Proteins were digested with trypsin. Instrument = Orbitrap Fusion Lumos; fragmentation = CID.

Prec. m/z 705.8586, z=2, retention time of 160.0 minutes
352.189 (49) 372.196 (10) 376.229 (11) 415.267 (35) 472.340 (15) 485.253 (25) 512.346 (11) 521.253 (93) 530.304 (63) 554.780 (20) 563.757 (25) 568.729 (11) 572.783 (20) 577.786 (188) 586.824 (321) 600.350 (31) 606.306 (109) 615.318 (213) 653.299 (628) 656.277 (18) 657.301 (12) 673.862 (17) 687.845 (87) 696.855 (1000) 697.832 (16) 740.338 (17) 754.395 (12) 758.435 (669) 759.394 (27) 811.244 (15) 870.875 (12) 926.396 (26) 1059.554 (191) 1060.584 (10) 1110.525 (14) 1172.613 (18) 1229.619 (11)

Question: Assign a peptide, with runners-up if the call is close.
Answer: [TMT6plex]-AALDGTPGM[Oxidation]IGY (85%); alternatively [TMT6plex]-AALDGTP[Oxidation]GMIGY (10%)
Same sequence; the site is what is uncertain.

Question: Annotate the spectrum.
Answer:
| m/z | ion |
|---|---|
| 352.189 | y(3) |
| 600.350 | b(4) |
| 653.299 | y(6) |
| 673.862 | prec-CH4SO++ |
| 696.855 | prec-H2O++ |
| 758.435 | b(6) |
| 926.396 | y(9) |
| 1059.554 | b(9) |
| 1110.525 | y(11) |
| 1172.613 | b(10) |
| 1229.619 | b(11) |

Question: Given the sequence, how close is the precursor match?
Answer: The m/z should be 705.8605 in theory, so the error is -2.6 ppm.